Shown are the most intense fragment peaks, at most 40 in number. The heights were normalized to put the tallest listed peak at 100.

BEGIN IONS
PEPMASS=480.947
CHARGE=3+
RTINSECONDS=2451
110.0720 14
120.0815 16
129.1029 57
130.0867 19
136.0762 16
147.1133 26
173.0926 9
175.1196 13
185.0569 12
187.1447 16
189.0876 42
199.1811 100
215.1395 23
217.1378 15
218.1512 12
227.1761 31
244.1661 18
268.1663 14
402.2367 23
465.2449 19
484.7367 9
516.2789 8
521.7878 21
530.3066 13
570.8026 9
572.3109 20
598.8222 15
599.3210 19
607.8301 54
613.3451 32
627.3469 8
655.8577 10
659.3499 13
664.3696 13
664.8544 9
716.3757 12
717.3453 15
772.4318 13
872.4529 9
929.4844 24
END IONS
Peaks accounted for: 147.1133 [y1 +K]; 218.1512 [y2 +A]; 402.2367 [y4 +PS]; 516.2789 [y5 +N]; 872.4529 [y8 +NNK]; 929.4844 [y9 +G]; 465.2449 [y9++]; 521.7878 [y10++ +L]; 572.3109 [y11++ +T]; 607.8301 [y12++ +A]; 664.3696 [y13++ +L]; 227.1761 [b2 +LL]; 129.1029 [y1-H2O]; 130.0867 [y1-NH3]; 627.3469 [y6-NH3]; 598.8222 [y12-H2O++]; 599.3210 [y12-NH3++]; 655.8577 [y13-NH3++]; 199.1811 [a2]; 173.0926 [AT internal]; 187.1447 [TL-CO internal]; 215.1395 [TL internal]
Shortlist:
#1 LLATLGNNKNPSAK	almost certain, 99%
PTMs: none
Molecular formula: C62H109N19O20
Monoisotopic mass: 1439.8096 Da
Matched intensity: 65%
Bond coverage: 10 of 13
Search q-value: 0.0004
Protein's organism: Nematostella vectensis
Specificity: one end was not made by the enzyme

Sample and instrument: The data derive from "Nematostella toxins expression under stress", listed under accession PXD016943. The origin of the sample is Nematostella vectensis. The sample: material: whole polyps (3 females pooled); strain: North Carolina population; treatment: control (20 °C, normal conditions). Protease: trypsin. The instrument was Q Exactive, and the fragmentation method was HCD.